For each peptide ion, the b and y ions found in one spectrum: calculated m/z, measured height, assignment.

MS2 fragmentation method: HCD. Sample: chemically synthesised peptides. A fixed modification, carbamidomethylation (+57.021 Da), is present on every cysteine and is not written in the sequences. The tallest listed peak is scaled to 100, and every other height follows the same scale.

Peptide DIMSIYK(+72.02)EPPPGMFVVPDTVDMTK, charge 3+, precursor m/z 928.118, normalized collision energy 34
1) (147.113,21) y1
2) (229.118,33) b2
3) (248.160,12) y2
4) (297.152,6) y5++
5) (360.159,9) b3
6) (379.201,19) y3
7) (447.191,13) b4
8) (453.715,12) y8++
9) (494.228,23) y4
10) (560.275,4) b5
11) (575.278,5) b9++
12) (593.296,5) y5
13) (694.344,20) y6
14) (723.338,5) b6
15) (809.371,9) y7
16) (817.402,17) y15++
17) (865.928,7) y16++
18) (906.424,100) y8
19) (923.454,5) b7
20) (1005.492,27) y9
21) (1052.497,5) b8
22) (1095.529,5) b19++
23) (1104.561,12) y10

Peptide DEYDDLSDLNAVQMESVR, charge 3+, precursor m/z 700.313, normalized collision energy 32
1) (175.119,99) y1
2) (245.077,41) b2
3) (274.187,10) y2
4) (361.219,18) y3
5) (375.184,1) y6++
6) (408.140,11) b3
7) (490.262,31) y4
8) (523.167,8) b4
9) (573.800,4) y10++
10) (621.302,34) y5
11) (638.194,15) b5
12) (749.361,100) y6
13) (751.278,3) b6
14) (838.310,5) b7
15) (846.399,11) y15++
16) (848.429,33) y7
17) (919.467,31) y8
18) (953.337,3) b8
19) (992.452,3) y17++
20) (1033.510,27) y9
21) (1066.421,4) b9
22) (1146.594,4) y10
23) (1251.501,9) b11

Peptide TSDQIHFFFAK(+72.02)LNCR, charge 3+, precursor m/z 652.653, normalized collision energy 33
1) (175.119,65) y1
2) (189.087,100) b2
3) (304.114,11) b3
4) (415.196,12) b7++
5) (432.173,50) b4
6) (545.257,33) b5
7) (682.315,67) b6
8) (697.841,13) b11++
9) (829.384,86) b7
10) (976.452,82) b8
11) (1123.521,58) b9
12) (1194.558,60) b10
13) (1394.674,16) b11